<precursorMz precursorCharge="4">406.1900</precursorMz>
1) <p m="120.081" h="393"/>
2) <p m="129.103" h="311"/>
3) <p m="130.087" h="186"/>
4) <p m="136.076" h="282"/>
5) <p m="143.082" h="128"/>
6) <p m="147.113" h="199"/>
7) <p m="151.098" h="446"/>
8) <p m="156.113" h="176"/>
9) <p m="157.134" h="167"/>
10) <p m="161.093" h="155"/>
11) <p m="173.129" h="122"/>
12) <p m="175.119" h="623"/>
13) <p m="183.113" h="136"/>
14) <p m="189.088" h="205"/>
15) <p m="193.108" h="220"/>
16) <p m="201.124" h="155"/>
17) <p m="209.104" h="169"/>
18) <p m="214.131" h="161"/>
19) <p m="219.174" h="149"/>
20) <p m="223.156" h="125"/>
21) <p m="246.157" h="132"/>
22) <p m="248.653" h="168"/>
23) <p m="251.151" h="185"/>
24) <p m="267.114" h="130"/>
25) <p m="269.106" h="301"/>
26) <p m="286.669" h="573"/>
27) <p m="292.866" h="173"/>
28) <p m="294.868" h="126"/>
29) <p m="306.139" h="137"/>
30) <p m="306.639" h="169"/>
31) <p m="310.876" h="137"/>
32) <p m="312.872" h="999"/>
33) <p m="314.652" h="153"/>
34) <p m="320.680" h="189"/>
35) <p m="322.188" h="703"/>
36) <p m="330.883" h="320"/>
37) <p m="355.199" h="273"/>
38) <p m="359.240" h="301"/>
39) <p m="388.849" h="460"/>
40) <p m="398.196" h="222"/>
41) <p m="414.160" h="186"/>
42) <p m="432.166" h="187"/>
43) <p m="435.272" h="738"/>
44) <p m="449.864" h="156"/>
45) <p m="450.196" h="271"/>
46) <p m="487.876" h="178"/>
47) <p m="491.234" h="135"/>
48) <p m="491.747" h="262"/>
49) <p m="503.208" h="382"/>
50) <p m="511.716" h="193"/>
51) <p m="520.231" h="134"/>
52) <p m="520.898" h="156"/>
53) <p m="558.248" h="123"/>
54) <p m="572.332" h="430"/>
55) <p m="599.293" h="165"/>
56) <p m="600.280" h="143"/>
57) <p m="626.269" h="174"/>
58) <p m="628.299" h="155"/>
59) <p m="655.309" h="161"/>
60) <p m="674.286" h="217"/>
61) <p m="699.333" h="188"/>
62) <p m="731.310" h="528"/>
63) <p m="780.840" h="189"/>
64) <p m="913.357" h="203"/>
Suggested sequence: HMYAHSGEHHLFR [confident]
Theoretical neutral mass: 1620.7368 Da
Matched intensity: 35%
Bonds covered: 9 of 12
From protein: Zinc finger protein 319 (ZNF319, Q9P2F9)
Species: Homo sapiens
Precursor neutral mass: 1620.731 Da
Matched peaks: 120.081 (F immonium), 136.076 (Y immonium), 175.119 (y1), 269.106 (b2), 286.669 (y4++), 322.188 (y2), 355.199 (y5++), 414.160 (b3-H2O), 432.166 (b3), 435.272 (y3), 491.747 (y8++), 503.208 (b4), 572.332 (y4), 913.357 (b8)

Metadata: Material from Homo sapiens was analysed. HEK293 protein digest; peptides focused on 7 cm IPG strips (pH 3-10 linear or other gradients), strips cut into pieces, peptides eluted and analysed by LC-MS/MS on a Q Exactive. Sample conditions: run type: fraction series; strain: HEK293; material: cells; dose: 250 µg peptide; fraction: 06. Protease: trypsin. Which fragmentation method? HCD.